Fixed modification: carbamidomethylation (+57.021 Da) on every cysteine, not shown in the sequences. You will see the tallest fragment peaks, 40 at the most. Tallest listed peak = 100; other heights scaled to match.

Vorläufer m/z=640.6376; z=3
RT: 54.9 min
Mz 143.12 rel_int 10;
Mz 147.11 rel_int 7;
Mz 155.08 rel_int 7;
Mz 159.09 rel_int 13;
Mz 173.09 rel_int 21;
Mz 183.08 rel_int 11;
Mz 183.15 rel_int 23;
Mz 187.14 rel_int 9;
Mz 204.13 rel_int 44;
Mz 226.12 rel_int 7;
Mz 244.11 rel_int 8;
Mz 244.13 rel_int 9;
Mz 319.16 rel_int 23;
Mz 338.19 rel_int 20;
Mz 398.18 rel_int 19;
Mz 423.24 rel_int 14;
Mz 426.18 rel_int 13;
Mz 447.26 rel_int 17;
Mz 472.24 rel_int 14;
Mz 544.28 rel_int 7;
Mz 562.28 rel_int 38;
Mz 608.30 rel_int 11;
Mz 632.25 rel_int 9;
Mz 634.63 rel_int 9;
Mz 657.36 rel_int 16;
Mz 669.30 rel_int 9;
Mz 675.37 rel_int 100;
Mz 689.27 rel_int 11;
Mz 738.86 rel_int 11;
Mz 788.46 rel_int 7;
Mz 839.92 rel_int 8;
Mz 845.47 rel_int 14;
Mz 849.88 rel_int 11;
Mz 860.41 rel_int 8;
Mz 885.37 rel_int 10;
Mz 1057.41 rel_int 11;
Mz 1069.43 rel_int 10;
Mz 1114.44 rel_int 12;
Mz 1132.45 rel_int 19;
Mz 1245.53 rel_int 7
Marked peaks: y_1 147.11, y_2 204.13, y_3 319.16, y_4 447.26, y_5 562.28, y_6 675.37, y_6++ 338.19, y_7 788.46, y_8 845.47, y_8++ 423.24, y_14++ 738.86, y_16++ 860.41, b_11 1132.45, b_12 1245.53, y_5-H2O 544.28, y_6-H2O 657.36, y_9-NH3++ 472.24, y_12-H2O++ 608.30, b_2-H2O 183.08, b_4-H2O 426.18, b_6-H2O 669.30, b_8-H2O 885.37, b_10-H2O 1057.41, b_11-H2O 1114.44, b_16-H2O++ 849.88, a_2 173.09, prec-H2O+++ 634.63, int(GW) 244.11, int(KD) 244.13, imm(W) 159.09
Peptide: EAGWKDTDGDGILDKDGK
Confidence: high
Competing matches: none
Calculated mass: 1918.8908 Da | Precursor mass error: +0.1 ppm | Matched intensity: 82% | Bonds covered: 10 of 17 | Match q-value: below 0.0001 | Source protein: AppA (BATR1942_03325, A0ABM5LVI0) | Residues: 362-379 | Measured neutral mass: 1918.891 Da | Order taken from the database: E1-A2, G3-W4, K5-D10

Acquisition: The origin of the sample is Bacillus atrophaeus ATCC 9372. The sample: strain: ATCC 9372; material: spores; extract: SDS-PAGE single band, trypsin digest. Enzyme used for proteolysis: trypsin. What were the spectra measured on? Q Exactive HF.